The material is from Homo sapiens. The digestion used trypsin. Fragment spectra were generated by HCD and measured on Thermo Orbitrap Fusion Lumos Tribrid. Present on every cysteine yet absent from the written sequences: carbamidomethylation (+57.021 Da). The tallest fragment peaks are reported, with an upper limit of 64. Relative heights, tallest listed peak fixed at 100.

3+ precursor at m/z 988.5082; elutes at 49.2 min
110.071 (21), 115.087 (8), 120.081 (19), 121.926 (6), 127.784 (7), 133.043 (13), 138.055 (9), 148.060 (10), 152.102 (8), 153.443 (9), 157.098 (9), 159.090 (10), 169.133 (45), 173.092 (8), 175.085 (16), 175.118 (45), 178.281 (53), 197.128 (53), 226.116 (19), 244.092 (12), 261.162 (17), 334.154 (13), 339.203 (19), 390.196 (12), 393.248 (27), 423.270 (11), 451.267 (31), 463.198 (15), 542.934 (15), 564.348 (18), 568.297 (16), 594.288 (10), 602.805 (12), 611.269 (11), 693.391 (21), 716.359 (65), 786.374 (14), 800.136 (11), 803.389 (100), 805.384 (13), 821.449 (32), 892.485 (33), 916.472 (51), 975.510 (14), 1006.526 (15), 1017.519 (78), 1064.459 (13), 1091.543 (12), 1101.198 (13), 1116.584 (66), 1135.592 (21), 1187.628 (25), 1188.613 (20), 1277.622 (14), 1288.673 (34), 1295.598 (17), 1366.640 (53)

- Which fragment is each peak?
  - y1+, 175.12
- y6+, 716.36
- y7+, 803.39
- y8+, 916.47
- y9+, 1017.52
- y10+, 1116.58
- y11+, 1187.63
- y12+, 1288.67
- b4+, 451.27
- b5+, 564.35
- b6+, 693.39
- b7+, 821.45
- b8+, 892.49
- b9+, 1006.53
- b10++, 568.30
- b11+, 1295.60
- b12+, 1366.64
- b2-H2O+, 197.13
- a4+, 423.27
- internal TA, 173.09
- internal NE, 244.09
- immonium H, 110.07
- immonium C(cam), 133.04

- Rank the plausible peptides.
  LTVHIEQANECAPVITAVTLSPSELDR
Match confidence: 99%

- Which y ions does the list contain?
  y1, y6, y7, y8, y9, y10, y11 and y12.